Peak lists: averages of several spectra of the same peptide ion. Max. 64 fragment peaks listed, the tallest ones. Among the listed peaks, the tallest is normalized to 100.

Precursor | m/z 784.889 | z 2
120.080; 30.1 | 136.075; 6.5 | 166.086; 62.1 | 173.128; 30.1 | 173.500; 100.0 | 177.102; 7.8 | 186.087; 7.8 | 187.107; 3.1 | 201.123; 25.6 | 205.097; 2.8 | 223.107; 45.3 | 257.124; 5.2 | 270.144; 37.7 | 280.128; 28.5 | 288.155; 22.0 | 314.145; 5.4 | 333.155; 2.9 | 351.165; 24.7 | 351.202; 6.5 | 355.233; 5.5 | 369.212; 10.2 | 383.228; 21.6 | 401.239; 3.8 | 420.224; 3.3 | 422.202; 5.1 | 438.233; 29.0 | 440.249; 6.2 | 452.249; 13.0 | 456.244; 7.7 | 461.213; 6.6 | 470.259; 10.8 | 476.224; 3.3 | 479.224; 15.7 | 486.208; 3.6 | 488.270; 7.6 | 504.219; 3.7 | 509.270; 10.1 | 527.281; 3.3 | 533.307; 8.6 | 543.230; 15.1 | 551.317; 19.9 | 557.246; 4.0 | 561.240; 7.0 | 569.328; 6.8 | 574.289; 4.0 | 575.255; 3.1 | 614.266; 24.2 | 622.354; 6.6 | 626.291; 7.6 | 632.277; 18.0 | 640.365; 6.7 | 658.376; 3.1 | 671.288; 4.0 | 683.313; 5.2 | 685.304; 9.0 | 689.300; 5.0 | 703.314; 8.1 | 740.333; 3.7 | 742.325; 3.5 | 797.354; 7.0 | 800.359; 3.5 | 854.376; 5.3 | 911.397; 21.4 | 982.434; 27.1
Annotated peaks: {"166.09": "y1 +F", "223.11": "y2 +G", "280.13": "y3 +G", "351.17": "y4 +A", "422.20": "y5 +A", "479.22": "y6 +G", "626.29": "y7 +F", "683.31": "y8 +G", "740.33": "y9 +G", "797.35": "y10 +G", "854.38": "y11 +G", "911.40": "y12 +G", "982.43": "y13 +A", "201.12": "b2 +SI", "288.16": "b3 +S", "401.24": "b4 +I", "488.27": "b5 +S", "658.38": "b7 +VA", "205.10": "y2-H2O", "333.16": "y4-H2O", "270.14": "b3-H2O", "383.23": "b4-H2O", "470.26": "b5-H2O", "569.33": "b6-H2O", "640.37": "b7-H2O", "173.13": "a2", "186.09": "int(AGG)", "187.11": "int(SV)", "257.12": "int(GAAG)", "120.08": "immonium F"}
Best match: SISISVAGGGGGFGAAGGF (almost certain)
Modifications: none | Elemental formula: C69H105N19O23 | Monoisotopic mass: 1567.7631 Da | Protein: Keratin, type II cytoskeletal 2 epidermal (KRT2, P35908) | Residues: 71-89 | Organism: Homo sapiens

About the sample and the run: The biological source of the sample is Homo sapiens. Acquired with HCD fragmentation.